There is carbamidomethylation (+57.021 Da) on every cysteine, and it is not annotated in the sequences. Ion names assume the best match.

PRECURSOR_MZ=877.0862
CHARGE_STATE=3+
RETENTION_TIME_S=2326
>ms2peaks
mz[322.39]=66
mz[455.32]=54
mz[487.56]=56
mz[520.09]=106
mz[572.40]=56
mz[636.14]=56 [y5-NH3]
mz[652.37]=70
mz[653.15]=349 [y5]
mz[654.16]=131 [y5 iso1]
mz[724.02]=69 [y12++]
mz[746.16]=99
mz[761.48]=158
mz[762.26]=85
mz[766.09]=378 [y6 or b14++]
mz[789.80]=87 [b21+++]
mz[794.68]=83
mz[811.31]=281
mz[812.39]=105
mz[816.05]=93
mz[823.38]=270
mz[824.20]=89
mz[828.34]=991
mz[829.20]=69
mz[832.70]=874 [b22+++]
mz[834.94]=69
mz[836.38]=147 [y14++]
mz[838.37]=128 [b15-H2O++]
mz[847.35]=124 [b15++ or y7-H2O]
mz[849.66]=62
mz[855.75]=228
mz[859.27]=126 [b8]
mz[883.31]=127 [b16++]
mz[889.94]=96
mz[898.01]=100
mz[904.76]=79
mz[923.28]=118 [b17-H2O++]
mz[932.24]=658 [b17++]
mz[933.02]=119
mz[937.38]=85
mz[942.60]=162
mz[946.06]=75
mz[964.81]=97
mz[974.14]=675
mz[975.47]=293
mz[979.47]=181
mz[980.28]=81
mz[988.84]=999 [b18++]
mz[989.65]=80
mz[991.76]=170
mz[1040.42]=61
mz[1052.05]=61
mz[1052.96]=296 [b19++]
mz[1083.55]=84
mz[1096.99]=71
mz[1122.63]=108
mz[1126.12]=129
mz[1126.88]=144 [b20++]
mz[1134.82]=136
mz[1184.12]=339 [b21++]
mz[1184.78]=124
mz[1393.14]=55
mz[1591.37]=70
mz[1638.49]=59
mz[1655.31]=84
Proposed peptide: MKQVGSVEVPQEAFM(diox)AVLKM(ox)DED
Probability: 0.35
Alternative assignments: nothing close
Observed mass: 2628.237 Da

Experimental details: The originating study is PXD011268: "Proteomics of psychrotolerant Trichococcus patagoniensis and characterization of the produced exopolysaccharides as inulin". The analysed material came from Trichococcus patagoniensis. Conditions of this sample: strain: DSM 18806T; material: cells; treatment: growth at 0 °C; extract: French press lysate, in-gel tryptic digest; fraction: gel slice b. Digestion enzyme: trypsin. The instrument was LTQ Orbitrap, and the fragmentation method was CID. Fragment tolerance: 0.5 m/z.